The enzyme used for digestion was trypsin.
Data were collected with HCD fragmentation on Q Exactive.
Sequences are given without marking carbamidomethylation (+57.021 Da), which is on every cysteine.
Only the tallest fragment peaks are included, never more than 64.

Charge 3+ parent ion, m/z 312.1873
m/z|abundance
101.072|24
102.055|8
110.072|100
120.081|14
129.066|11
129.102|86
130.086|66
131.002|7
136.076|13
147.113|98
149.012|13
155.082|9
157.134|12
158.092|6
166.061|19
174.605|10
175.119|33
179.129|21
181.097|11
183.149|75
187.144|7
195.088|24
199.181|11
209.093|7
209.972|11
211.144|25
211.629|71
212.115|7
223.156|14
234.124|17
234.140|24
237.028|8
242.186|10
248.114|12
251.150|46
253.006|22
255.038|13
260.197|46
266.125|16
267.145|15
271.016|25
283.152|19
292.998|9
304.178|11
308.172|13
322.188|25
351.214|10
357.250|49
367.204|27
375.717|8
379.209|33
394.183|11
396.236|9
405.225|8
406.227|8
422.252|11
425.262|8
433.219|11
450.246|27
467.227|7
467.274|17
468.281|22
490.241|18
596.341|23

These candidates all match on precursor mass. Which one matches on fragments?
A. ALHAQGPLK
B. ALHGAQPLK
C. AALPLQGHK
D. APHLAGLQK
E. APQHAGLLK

B, ALHGAQPLK.

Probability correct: 99%
Fragment matches: 147.113 [y1] | 260.197 [y2] | 357.250 [y3] | 179.129 [y3(2+)] | 375.717 [y7(2+)] | 322.188 [b3] | 379.209 [b4] | 450.246 [b5] | 129.102 [y1-H2O] | 130.086 [y1-NH3] | 242.186 [y2-H2O] | 468.281 [y4-NH3] | 596.341 [y6-NH3] | 367.204 [y7-NH3(2+)] | 304.178 [b3-H2O] | 157.134 [a2] | 351.214 [a4] | 422.252 [a5] | 266.125 [HGA internal] | 308.172 [LHG internal] | 394.183 [HGAQ internal] | 101.072 [imm Q] | 110.072 [imm H]